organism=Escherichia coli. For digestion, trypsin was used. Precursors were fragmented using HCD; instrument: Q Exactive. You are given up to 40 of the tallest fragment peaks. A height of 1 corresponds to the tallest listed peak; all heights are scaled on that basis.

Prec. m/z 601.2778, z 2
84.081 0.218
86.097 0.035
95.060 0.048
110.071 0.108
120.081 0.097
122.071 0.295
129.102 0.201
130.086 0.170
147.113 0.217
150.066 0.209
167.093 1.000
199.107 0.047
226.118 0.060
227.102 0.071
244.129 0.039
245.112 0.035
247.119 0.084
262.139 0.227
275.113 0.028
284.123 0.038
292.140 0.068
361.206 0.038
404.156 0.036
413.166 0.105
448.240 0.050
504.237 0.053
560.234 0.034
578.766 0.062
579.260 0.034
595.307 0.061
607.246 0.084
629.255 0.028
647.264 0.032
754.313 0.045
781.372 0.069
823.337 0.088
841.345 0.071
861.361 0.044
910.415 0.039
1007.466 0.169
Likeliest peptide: [Carbamidomethyl]-HPEGEFSVDK [0.60] or H[Carbamidomethyl]PEGEFSVDK [0.30]
Too few site-determining ions to place the modification firmly.
Neutral mass: 1200.541 Da
Ion assignments, taking the likeliest candidate:
m/z 147.11: y1
m/z 262.14: y2
m/z 361.21: y3
m/z 448.24: y4
m/z 595.31: y5
m/z 781.37: y7
m/z 910.42: y8
m/z 1007.47: y9
m/z 504.24: y9^2+
m/z 292.14: b2
m/z 607.25: b5
m/z 754.31: b6
m/z 841.35: b7
m/z 129.10: y1-H2O
m/z 130.09: y1-NH3
m/z 244.13: y2-H2O
m/z 245.11: y2-NH3
m/z 823.34: b7-H2O
m/z 167.09: a1
m/z 199.11: internal PE-CO
m/z 227.10: internal PE
m/z 284.12: internal PEG
m/z 413.17: internal PEGE
m/z 560.23: internal PEGEF
m/z 647.26: internal PEGEFS
m/z 84.08: imm(K-NH3)
m/z 110.07: imm(H)
m/z 120.08: imm(F)